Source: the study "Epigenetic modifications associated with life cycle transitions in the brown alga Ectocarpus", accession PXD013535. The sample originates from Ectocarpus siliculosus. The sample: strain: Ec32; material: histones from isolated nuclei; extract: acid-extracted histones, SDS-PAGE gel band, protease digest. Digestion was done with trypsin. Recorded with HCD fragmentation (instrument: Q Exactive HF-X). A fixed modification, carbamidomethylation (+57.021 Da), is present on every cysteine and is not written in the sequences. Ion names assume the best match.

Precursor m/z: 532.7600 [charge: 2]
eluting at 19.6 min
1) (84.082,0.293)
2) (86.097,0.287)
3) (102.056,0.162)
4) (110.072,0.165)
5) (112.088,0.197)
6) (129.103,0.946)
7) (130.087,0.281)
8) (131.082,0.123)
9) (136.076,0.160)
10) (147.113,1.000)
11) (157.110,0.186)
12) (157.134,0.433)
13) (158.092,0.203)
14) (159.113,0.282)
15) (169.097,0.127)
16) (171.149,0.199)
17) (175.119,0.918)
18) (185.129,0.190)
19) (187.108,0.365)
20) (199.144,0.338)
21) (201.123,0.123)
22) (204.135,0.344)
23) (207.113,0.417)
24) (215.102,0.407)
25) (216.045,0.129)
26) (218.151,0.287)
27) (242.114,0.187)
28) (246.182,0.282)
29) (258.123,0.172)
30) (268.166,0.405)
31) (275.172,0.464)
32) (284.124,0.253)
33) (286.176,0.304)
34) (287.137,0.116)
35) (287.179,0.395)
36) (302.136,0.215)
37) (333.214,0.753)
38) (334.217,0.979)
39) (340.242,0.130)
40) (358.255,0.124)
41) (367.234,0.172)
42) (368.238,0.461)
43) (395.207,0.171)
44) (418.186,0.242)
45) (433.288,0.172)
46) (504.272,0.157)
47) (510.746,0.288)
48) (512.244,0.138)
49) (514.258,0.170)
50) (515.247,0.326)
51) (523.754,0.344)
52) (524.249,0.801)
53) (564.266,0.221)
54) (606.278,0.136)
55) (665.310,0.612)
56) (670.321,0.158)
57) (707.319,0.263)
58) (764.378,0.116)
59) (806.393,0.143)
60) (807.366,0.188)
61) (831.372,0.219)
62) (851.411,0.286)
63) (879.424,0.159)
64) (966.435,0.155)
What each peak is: 102.056 [Imm-E], 112.088 [Imm-R-NH3], 136.076 [Imm-Y], 157.110 [y1-H2O], 158.092 [y1-NH3], 175.119 [y1], 395.207 [y3], 523.754 [parent-H2O++], 524.249 [y4], 670.321 [b6], 807.366 [y7]
Suggested sequence: RTPGEEYGR
Confidence: 0.99
Modifications: none
Chemical formula: C44H69N15O16
Monoisotopic mass: 1063.5047 Da
Precursor error: +0.7 ppm
Bonds covered: 4 of 8
Protein match: Calcium/calmodulin-dependent protein kinase IV (PK, D8LEH8)
Location: 602-610
Species: Ectocarpus siliculosus
Precursor neutral mass: 1063.505 Da
Order not fixed by the main ion series: R1-T2, P3-E5, Y7-G8